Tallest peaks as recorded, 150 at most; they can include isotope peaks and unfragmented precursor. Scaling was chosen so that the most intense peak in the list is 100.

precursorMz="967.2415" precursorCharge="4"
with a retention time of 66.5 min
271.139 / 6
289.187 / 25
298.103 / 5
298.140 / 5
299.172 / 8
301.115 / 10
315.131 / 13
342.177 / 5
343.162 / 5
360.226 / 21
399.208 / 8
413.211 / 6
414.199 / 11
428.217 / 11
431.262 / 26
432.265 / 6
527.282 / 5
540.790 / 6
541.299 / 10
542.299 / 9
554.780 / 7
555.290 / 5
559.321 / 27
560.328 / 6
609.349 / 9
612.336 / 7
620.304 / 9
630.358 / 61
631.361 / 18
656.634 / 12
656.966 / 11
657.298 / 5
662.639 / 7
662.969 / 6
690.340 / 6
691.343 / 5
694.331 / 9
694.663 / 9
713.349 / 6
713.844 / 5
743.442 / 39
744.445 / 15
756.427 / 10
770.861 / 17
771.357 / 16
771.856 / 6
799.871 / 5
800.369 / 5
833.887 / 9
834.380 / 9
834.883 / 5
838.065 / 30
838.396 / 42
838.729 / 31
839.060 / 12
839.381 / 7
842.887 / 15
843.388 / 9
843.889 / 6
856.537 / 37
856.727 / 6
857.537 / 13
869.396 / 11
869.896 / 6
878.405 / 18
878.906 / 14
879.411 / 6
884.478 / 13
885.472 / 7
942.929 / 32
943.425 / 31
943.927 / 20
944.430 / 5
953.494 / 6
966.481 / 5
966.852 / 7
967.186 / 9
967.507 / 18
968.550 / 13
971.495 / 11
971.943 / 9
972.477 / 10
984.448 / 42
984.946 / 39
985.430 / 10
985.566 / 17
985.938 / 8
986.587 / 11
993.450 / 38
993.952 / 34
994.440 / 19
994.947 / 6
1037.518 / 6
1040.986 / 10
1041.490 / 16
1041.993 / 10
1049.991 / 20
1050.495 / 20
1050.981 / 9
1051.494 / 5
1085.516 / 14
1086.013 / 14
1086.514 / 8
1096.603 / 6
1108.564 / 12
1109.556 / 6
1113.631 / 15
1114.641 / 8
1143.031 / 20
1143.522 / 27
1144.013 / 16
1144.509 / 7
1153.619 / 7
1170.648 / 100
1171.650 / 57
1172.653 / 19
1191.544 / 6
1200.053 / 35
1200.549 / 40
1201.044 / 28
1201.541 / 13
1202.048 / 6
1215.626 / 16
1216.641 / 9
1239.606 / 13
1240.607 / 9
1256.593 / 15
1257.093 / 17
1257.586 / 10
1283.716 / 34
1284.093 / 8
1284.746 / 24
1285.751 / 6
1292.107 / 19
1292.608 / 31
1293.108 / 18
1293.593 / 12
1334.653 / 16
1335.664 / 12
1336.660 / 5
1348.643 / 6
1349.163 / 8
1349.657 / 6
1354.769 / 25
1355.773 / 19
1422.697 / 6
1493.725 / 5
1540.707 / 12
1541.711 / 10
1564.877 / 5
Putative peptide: AGRNPLFQSHMWDGSAETLADNLAIGQELLAQAAAAK (confidence 0.99)
Modified residues: none; Formula: C168H265N49O54S; Theoretical neutral mass: 3864.9217 Da; Share of listed intensity explained: 77%; Precursor neutral mass: 3864.937 Da; Residues whose order the peaks leave open: A1-N4, P5-L6, G14-S15, A35-K37
Ion assignments: [(289.187, "y3"), (360.226, "y4"), (431.262, "y5"), (559.321, "y6"), (630.358, "y7"), (743.442, "y8"), (856.537, "y9"), (985.566, "y10"), (1113.631, "y11"), (1170.648, "y12"), (1283.716, "y13"), (1354.769, "y14"), (1037.518, "y30³⁺"), (399.208, "b4"), (609.349, "b6"), (756.427, "b7"), (884.478, "b8"), (971.495, "b9"), (1108.564, "b10"), (554.780, "b10²⁺"), (1239.606, "b11"), (620.304, "b11²⁺"), (713.349, "b12²⁺"), (1540.707, "b13"), (770.861, "b13²⁺"), (842.887, "b15²⁺"), (878.405, "b16²⁺"), (942.929, "b17²⁺"), (993.450, "b18²⁺"), (662.639, "b18³⁺"), (1049.991, "b19²⁺"), (1085.516, "b20²⁺"), (1143.031, "b21²⁺"), (1200.053, "b22²⁺"), (1256.593, "b23²⁺"), (838.065, "b23³⁺"), (1292.107, "b24²⁺"), (1348.643, "b25²⁺"), (1096.603, "y11-NH3"), (1153.619, "y12-NH3"), (1564.877, "y16-NH3"), (953.494, "b9-H2O"), (833.887, "b15-H2O²⁺"), (869.396, "b16-H2O²⁺"), (984.448, "b18-H2O²⁺"), (1040.986, "b19-H2O²⁺"), (1041.490, "b19-NH3²⁺"), (1191.544, "b22-NH3²⁺"), (271.139, "internal AQA"), (299.172, "internal NLA"), (301.115, "internal ADN"), (315.131, "internal GQE"), (342.177, "internal AQAA"), (343.162, "internal DNL"), (414.199, "internal LADN"), (428.217, "internal IGQE"), (432.265, "y5 13C"), (560.328, "y6 13C"), (631.361, "y7 13C"), (662.969, "b18³⁺ 13C"), (713.844, "b12²⁺ 13C"), (744.445, "y8 13C"), (771.357, "b13²⁺ 13C"), (771.856, "b13²⁺ 13C2"), (838.396, "b23³⁺ 13C"), (838.729, "b23³⁺ 13C2"), (839.060, "b23³⁺ 13C3"), (843.388, "b15²⁺ 13C"), (843.889, "b15²⁺ 13C2"), (857.537, "y9 13C"), (869.896, "b16-H2O²⁺ 13C"), (878.906, "b16²⁺ 13C"), (879.411, "b16²⁺ 13C2"), (943.425, "b17²⁺ 13C"), (943.927, "b17²⁺ 13C2"), (944.430, "b17²⁺ 13C3"), (984.946, "b18-H2O²⁺ 13C"), (993.952, "b18²⁺ 13C"), (1041.993, "b19-NH3²⁺ 13C"), (1050.495, "b19²⁺ 13C"), (1086.013, "b20²⁺ 13C"), (1086.514, "b20²⁺ 13C2"), (1114.641, "y11 13C"), (1171.650, "y12 13C"), (1172.653, "y12 13C2"), (1200.549, "b22²⁺ 13C"), (1201.044, "b22²⁺ 13C2"), (1201.541, "b22²⁺ 13C3"), (1240.607, "b11 13C"), (1257.093, "b23²⁺ 13C"), (1257.586, "b23²⁺ 13C2"), (1292.608, "b24²⁺ 13C"), (1293.108, "b24²⁺ 13C2"), (1355.773, "y14 13C"), (1541.711, "b13 13C")]

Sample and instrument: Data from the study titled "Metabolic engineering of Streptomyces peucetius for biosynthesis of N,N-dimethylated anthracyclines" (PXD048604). The biological source of the sample is Streptomyces peucetius subsp. caesius. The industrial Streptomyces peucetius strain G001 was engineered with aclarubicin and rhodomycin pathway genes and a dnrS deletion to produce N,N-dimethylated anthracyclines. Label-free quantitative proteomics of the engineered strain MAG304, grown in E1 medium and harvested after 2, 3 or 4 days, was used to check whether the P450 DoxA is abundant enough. Protease for the digest: trypsin. MS2 spectra: HCD, acquired on Q Exactive HF.